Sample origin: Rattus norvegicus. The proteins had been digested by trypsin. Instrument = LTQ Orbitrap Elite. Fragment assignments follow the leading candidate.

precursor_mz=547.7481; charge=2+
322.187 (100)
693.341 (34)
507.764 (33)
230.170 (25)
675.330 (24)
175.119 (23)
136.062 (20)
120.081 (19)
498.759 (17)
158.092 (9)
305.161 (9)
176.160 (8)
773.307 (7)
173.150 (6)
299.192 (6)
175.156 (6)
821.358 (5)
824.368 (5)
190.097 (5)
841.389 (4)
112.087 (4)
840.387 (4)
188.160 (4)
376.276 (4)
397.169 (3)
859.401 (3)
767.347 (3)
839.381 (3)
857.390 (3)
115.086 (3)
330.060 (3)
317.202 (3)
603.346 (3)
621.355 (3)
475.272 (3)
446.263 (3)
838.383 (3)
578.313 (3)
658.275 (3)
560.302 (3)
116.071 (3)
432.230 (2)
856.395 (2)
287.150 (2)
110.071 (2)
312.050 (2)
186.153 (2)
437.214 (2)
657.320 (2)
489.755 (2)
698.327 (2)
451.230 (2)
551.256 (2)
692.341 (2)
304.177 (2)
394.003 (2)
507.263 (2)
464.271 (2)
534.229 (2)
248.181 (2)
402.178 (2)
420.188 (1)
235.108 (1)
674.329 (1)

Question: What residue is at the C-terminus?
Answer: R (arginine).

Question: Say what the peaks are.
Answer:
* 175.119 = y1 +R
* 322.187 = y2 +F
* 437.214 = y3 +D
* 658.275 = b4
* 773.307 = b5 +D
* 158.092 = y1-NH3
* 304.177 = y2-H2O
* 305.161 = y2-NH3
* 420.188 = y3-NH3
* 498.759 = precursor-H3PO4++
* 112.087 = Imm-R-NH3
* 120.081 = Imm-F
* 230.170 = cleaved tag

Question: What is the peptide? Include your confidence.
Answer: {"[TMT6plex]-AGGY[Phospho]DFR": 0.90}

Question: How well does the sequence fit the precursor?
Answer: Calculated m/z: 547.7471; error: +1.8 ppm.

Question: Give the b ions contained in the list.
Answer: b4 and b5.